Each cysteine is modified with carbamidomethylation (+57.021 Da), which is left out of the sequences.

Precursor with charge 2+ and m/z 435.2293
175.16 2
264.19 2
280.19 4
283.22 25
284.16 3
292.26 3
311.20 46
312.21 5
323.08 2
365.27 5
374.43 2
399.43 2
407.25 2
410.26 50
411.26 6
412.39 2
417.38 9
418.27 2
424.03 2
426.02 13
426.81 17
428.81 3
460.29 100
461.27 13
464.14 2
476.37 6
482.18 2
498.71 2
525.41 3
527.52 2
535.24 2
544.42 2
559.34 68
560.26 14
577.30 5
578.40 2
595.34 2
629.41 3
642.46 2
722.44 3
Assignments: y1 +R = 175.16 | y4 +PTS = 460.29 | y5 +V = 559.34 | y5++ = 280.19 | y6 +Y = 722.44 | b2 +FY = 311.20 | b3 +V = 410.26 | a2 = 283.22 | precursor-H2O++ = 426.02 | b3 isotope = 411.26 | y4 isotope = 461.27 | y5 isotope = 560.26
Potential peptides:
  FYVPTSR (0.98)
Mods: none
Monoisotopic mass: 868.4443 Da
Mass error: -0.3 ppm
Matched intensity: 79%
Bonds covered: 4 of 6
Measured neutral mass: 868.444 Da

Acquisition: Sample origin: Magallana gigas. Sample conditions: material: gill mitochondria; extract: phosphoprotein-enriched mitochondrial proteins. The protein sample was treated with trypsin for digestion. Fragment m/z values are accurate only to about 0.5.